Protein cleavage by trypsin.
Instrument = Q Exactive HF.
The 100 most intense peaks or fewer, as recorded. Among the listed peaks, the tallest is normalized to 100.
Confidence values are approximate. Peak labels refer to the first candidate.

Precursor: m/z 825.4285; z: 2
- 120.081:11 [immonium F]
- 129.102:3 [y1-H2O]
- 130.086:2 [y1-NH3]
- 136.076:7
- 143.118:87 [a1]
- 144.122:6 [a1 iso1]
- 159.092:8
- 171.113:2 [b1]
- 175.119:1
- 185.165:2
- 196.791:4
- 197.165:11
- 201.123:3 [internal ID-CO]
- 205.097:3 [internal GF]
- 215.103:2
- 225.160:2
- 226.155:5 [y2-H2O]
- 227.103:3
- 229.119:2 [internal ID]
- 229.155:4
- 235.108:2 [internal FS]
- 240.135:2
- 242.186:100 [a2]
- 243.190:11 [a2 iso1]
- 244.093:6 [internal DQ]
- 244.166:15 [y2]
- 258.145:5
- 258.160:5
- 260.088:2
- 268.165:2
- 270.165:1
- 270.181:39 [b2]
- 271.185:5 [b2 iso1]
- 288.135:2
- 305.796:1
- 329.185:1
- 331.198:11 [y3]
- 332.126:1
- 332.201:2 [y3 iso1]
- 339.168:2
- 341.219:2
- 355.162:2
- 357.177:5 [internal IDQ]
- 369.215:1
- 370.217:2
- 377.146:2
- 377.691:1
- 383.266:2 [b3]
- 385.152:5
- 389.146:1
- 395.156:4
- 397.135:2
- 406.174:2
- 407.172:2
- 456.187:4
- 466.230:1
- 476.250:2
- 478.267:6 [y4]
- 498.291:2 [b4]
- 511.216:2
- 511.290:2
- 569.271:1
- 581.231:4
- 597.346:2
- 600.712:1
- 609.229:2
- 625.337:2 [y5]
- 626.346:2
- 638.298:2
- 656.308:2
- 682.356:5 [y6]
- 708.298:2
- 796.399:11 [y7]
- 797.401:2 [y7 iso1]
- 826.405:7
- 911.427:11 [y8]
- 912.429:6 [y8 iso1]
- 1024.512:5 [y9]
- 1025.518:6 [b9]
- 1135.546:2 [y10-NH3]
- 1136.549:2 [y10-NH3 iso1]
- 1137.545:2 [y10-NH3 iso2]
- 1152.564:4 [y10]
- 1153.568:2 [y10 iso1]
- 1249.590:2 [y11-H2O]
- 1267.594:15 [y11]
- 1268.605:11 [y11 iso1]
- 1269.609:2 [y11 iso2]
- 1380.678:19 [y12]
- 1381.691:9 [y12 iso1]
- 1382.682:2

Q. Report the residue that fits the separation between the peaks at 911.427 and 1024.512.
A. The interval measures 113.085 and matches leucine or isoleucine (L/I), residue mass 113.084.

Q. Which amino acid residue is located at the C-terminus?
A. That is lysine (K).

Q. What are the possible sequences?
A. (+57.02)-LVIDQIDNGFFSPK - 85%

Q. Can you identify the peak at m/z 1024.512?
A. The signal at m/z 1024.512 is annotated y9: the last 9 residues (IDNGFFSPK), charge 1+.

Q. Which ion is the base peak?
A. m/z 242.186 represents a2, namely the first 2 residues (LV), charge 1+, minus CO.

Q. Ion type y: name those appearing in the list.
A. y2, y3, y4, y5, y6, y7, y8, y9, y10, y11 and y12.

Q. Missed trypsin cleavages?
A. Zero.